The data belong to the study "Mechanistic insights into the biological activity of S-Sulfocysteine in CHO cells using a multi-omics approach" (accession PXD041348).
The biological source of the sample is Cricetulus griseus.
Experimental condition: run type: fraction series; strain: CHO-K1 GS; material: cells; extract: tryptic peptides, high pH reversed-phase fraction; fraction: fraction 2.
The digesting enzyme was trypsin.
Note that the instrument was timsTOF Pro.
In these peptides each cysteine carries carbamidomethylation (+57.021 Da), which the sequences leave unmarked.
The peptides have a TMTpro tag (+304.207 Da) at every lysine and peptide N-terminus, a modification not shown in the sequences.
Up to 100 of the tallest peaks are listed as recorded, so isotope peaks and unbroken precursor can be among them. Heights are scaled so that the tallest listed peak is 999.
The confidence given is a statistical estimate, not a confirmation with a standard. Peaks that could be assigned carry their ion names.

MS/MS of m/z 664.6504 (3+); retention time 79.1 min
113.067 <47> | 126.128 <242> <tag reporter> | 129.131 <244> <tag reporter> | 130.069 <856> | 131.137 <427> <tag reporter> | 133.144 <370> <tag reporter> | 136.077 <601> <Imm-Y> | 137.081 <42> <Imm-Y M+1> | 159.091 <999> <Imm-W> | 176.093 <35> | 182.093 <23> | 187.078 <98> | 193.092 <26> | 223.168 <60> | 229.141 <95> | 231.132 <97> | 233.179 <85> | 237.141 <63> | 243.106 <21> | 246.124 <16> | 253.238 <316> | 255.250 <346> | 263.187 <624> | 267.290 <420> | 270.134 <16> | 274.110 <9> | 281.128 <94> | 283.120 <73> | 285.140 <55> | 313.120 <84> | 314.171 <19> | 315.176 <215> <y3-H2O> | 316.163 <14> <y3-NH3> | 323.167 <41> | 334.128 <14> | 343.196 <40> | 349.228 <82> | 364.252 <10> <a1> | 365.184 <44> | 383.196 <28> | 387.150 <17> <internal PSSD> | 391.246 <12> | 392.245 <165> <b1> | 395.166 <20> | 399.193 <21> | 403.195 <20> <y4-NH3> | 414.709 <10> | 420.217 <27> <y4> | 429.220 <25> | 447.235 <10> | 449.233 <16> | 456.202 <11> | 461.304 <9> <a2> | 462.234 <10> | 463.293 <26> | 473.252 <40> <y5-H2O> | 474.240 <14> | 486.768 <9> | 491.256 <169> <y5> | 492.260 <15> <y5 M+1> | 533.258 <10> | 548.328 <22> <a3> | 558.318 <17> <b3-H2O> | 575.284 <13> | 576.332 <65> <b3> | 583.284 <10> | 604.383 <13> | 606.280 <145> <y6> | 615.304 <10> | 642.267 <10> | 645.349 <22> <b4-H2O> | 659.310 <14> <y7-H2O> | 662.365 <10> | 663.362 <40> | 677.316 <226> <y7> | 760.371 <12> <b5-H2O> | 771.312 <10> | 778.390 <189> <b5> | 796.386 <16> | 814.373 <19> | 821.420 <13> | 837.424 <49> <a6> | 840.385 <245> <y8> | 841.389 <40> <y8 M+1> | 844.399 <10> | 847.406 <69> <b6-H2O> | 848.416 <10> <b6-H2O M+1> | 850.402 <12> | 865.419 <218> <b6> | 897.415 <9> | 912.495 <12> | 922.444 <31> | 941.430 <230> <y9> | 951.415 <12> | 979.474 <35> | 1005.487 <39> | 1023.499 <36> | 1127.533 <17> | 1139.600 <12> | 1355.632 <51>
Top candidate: SPSSDSWTYADASTGR
P(correct): 99%
Not ruled out: none
Chemical formula: C78[13C]7H127N21[15N]2O32 | Precursor error: +5.0 ppm | Explained intensity: 54% | Bonds covered: 10 of 15 | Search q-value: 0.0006